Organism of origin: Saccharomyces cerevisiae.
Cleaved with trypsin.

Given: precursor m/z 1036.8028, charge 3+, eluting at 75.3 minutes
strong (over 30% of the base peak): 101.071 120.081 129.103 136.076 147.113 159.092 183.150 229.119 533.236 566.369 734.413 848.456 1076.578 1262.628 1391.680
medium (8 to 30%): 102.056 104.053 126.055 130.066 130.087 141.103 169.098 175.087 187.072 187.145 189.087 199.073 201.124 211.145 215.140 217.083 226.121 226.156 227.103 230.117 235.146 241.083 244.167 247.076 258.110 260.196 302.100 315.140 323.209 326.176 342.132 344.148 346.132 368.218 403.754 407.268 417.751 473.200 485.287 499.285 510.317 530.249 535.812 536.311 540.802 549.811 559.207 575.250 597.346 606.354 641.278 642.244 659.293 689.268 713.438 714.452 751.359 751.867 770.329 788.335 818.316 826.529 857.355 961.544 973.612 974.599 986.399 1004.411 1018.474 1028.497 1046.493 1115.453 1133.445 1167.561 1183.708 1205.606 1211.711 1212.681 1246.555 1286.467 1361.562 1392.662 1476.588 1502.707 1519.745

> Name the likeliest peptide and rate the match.
VEATEEESEELDDIQEGEDINPTEFLK
Probability correct: 99%

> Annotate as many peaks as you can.
mz,ion
147.113,y1 +K
260.196,y2 +L
407.268,y3 +F
536.311,y4 +E
734.413,y6 +PT
848.456,y7 +N
961.544,y8 +I
1076.578,y9 +D
1205.606,y10 +E
1262.628,y11 +G
1391.680,y12 +E
1519.745,y13 +Q
229.119,b2 +VE
530.249,b5 +ATE
659.293,b6 +E
788.335,b7 +E
1004.411,b9 +SE
1133.445,b10 +E
1246.555,b11 +L
1361.562,b12 +D
1476.588,b13 +D
129.103,y1-18
130.087,y1-17
1502.707,y13-17
751.359,y13-18^2
751.867,y13-17^2
641.278,b6-18
770.329,b7-18
857.355,b8-18
986.399,b9-18
1115.453,b10-18
201.124,a2
302.100,internal GED
344.148,internal LDD
101.071,imm. Q
102.056,imm. E
120.081,imm. F

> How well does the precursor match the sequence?
The expected m/z is 1036.8016, making the error +1.1 ppm.